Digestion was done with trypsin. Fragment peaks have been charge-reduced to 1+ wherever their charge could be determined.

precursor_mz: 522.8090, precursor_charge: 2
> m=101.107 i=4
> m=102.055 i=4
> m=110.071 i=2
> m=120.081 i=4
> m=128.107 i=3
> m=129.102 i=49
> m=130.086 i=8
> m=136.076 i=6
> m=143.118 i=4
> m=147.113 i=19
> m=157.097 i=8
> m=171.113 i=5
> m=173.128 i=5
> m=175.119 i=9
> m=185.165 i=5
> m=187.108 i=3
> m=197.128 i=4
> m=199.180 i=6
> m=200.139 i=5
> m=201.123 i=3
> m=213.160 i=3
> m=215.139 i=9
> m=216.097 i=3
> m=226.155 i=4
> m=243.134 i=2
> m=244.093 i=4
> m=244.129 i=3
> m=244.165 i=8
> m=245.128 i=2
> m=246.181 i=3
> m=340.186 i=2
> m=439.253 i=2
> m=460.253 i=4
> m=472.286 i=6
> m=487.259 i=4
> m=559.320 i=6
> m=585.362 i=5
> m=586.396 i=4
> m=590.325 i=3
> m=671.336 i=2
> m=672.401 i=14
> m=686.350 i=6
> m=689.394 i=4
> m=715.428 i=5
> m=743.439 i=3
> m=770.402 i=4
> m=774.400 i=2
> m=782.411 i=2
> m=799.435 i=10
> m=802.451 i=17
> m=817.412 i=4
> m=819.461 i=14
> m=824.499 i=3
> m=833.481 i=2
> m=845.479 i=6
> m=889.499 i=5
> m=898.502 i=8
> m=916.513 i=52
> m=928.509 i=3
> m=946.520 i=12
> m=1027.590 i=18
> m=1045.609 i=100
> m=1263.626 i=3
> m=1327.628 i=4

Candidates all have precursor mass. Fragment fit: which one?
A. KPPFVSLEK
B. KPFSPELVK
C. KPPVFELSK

(B)
b and y ions matched: 5 for A, 10 for B and 5 for C.

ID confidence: 99%
Matched peaks: 101.107 is a1, 102.055 is E immonium, 120.081 is F immonium, 129.102 is y1-18, 130.086 is y1-17, 147.113 is y1, 226.155 is b2, 246.181 is y2, 340.186 is internal PEL, 439.253 is internal PELV, 460.253 is b4, 585.362 is y5, 671.336 is internal PFSPEL, 686.350 is b6, 782.411 is b7-17, 799.435 is b7, 819.461 is y7, 898.502 is b8, 916.513 is y8